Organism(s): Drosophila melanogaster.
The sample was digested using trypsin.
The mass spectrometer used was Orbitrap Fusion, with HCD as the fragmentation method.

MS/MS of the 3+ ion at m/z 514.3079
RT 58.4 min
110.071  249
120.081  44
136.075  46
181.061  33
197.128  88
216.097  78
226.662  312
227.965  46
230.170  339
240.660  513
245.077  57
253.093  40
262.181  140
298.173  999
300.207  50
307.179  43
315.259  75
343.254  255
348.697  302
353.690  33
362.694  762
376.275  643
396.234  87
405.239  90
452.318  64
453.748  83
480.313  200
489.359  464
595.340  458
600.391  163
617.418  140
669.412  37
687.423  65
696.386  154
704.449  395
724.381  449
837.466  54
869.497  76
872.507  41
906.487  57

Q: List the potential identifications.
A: [TMT6plex]-LHDEISQLK[TMT6plex]
How sure: secure

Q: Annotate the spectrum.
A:
y1	376.28
y2	489.36
y3	617.42
y4	704.45
b1	343.25
b2	480.31
b2²⁺	240.66
b3	595.34
b3²⁺	298.17
b4	724.38
b4²⁺	362.69
b5	837.47
y3-NH3	600.39
y4-NH3	687.42
b4-H2O²⁺	353.69
b6-H2O	906.49
b6-H2O²⁺	453.75
a1	315.26
a2	452.32
a4	696.39
internal SQ	216.10
internal DE	245.08
internal HD	253.09
H immonium	110.07
intact tag	230.17

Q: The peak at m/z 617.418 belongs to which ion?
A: Ion y3 is the peak at m/z 617.418: the last 3 residues (QLK), charge 1+.

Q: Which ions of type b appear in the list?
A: b1, b2, b3, b4 and b5.